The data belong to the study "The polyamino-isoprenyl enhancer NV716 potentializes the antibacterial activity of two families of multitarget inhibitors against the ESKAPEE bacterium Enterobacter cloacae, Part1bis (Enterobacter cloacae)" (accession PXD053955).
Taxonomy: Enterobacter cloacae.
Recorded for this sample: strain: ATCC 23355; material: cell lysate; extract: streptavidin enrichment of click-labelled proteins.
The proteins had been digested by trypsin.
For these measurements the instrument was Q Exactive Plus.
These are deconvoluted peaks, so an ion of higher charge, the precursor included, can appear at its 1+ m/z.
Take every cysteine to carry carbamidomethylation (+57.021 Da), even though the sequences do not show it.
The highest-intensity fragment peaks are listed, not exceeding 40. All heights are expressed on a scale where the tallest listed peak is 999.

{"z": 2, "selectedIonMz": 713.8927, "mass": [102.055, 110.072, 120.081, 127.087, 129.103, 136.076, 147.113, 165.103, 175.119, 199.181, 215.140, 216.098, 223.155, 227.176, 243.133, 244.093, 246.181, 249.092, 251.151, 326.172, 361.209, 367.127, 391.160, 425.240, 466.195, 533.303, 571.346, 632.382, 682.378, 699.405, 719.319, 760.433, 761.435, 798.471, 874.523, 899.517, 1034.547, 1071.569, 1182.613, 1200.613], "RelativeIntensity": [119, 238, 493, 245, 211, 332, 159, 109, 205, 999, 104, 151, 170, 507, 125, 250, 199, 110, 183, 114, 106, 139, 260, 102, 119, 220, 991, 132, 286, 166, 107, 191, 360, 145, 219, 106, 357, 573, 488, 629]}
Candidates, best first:
* ILEN[Deamidated]GTVQPLDVK | very strong, 98%
Modifications: deamidation on N4
Calculated monoisotopic mass: 1425.7715 Da
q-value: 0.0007
Annotated peaks: {"y1": 147.113, "y2": 246.181, "y3": 361.209, "y5": 571.346, "y6": 699.405, "y7": 798.471, "y8": 899.517, "y10": 1071.569, "y11": 1200.613, "b2": 227.176, "y1-H2O": 129.103, "y6-NH3": 682.378, "y11-H2O": 1182.613, "a2": 199.181, "int. LE-CO": 215.140, "int. LE": 243.133, "int. PLD": 326.172, "int. PLDV": 425.240, "immonium E": 102.055}